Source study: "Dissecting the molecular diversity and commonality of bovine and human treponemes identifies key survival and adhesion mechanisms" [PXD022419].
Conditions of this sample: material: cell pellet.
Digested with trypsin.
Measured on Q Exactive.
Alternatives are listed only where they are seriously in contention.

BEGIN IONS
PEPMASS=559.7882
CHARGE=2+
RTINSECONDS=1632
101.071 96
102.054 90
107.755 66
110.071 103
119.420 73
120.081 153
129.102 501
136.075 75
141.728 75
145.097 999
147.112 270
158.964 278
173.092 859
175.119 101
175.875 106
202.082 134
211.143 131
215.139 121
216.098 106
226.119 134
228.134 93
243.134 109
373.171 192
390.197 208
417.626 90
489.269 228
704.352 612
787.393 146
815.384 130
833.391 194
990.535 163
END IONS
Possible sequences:
1) TALESGAVQDK [99%]
Formula: C46H79N13O19
Monoisotopic mass: 1117.5615 Da
Matched intensity: 72%
Cleavages seen: 6 of 10
Measured neutral mass: 1117.562 Da
Order taken from the database: T1-A2, S5-A7, Q9-D10
What each peak is: 145.10 = a2 | 173.09 = b2 | 704.35 = y7 | 129.10 = y1-H2O | 147.11 = y1 | 489.27 = y4 | 390.20 = y3 | 833.39 = y8 | 373.17 = y3-NH3 | 815.38 = y8-H2O | 215.14 = internal LE-CO | 243.13 = internal LE | 216.10 = internal SGA | 101.07 = imm(Q) | 228.13 = internal VQ | 102.05 = imm(E)